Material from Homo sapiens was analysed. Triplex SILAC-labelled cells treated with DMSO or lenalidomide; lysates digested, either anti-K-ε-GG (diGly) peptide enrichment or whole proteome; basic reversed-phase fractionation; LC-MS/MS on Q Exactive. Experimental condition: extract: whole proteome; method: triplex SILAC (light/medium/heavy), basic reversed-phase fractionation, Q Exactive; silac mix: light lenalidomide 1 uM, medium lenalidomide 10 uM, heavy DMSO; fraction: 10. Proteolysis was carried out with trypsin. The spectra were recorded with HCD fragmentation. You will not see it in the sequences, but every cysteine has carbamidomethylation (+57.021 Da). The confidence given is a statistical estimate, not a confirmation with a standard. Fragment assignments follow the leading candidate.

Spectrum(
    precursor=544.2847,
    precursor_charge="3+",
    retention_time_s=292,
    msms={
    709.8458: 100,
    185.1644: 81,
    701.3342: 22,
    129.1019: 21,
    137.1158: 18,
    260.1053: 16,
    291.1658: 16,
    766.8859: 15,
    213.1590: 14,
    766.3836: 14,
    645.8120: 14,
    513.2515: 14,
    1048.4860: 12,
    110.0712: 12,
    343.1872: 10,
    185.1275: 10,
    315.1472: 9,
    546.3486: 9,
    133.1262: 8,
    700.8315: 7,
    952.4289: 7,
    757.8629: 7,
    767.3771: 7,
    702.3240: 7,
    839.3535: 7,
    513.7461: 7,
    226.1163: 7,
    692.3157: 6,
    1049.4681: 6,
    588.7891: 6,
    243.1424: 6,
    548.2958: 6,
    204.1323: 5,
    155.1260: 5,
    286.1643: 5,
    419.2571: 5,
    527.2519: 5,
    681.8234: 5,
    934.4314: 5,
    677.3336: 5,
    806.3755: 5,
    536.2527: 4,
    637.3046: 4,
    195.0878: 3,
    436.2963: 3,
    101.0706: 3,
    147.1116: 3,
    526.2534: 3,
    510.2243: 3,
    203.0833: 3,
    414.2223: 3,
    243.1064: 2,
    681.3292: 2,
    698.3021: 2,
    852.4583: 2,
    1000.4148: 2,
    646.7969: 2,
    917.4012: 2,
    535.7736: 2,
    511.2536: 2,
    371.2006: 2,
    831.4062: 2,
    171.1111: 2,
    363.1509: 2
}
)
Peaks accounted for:
147.11  y1 +K
204.13  y2 +G
291.17  y3 +S
419.26  y4 +K
548.30  y5 +E
677.33  y6 +E
806.38  y7 +E
934.43  y8 +Q
1048.49  y9 +N
588.79  y10++ +K
645.81  y11++ +N
681.33  y12++ +A
709.85  y13++ +G
766.38  y14++ +I
511.25  y14+++
213.16  b2 +VI
129.10  y1-H2O
917.40  y8-NH3
637.30  y11-NH3++
700.83  y13-H2O++
701.33  y13-NH3++
757.86  y14-NH3++
185.16  a2
171.11  int(IG)
243.11  int(NQ)
243.14  int(NK)
371.20  int(KNQ)
101.07  immonium Q
766.89  y14++ isotope
Potential peptides:
- VIGANKNQEEEKSGK [99%]
PTMs: none
Calculated mass: 1629.8322 Da
Precursor error: +0.0 ppm
Share of listed intensity explained: 64%
Cleavages seen: 14 of 14
Protein: Thyroid hormone receptor-associated protein 3 (THRAP3, Q9Y2W1)
Position in protein: 456-470
Taxon: Homo sapiens
Measured neutral mass: 1629.832 Da